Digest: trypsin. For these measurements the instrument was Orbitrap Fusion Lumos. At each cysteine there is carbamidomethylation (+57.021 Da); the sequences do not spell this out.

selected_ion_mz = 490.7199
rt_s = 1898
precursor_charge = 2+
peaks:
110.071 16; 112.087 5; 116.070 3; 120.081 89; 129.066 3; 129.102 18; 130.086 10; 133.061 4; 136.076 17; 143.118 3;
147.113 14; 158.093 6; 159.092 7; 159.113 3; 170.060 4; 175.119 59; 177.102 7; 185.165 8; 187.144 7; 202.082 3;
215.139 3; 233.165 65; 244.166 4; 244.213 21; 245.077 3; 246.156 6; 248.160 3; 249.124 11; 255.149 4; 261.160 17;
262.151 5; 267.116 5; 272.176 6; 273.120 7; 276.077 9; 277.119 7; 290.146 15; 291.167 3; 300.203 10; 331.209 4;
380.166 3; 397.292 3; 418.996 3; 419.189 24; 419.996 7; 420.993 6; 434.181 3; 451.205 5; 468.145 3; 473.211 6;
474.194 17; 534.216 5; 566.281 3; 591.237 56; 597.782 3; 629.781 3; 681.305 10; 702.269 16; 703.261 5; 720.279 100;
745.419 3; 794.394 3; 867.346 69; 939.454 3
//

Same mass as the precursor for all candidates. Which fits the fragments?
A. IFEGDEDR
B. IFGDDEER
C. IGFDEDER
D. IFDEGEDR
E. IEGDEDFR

The answer is A. Matched b and y ions per candidate: 9 for A, 5 for B, 4 for C, 7 for D and 3 for E.

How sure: 99%
Ions assigned: 175.119 (y1), 290.146 (y2), 419.189 (y3), 534.216 (y4), 591.237 (y5), 720.279 (y6), 867.346 (y7), 434.181 (y7^2+), 261.160 (b2), 158.093 (y1-NH3), 273.120 (y2-NH3), 702.269 (y6-H2O), 233.165 (a2), 245.077 (internal DE), 249.124 (internal FE-CO), 277.119 (internal FE), 112.087 (immonium R-NH3), 120.081 (immonium F)
Probably co-isolated: WIDSTSSGK [z=2] - 147.113 (y1), 291.167 (y3), 566.281 (y6), 681.305 (y7), 794.394 (y8)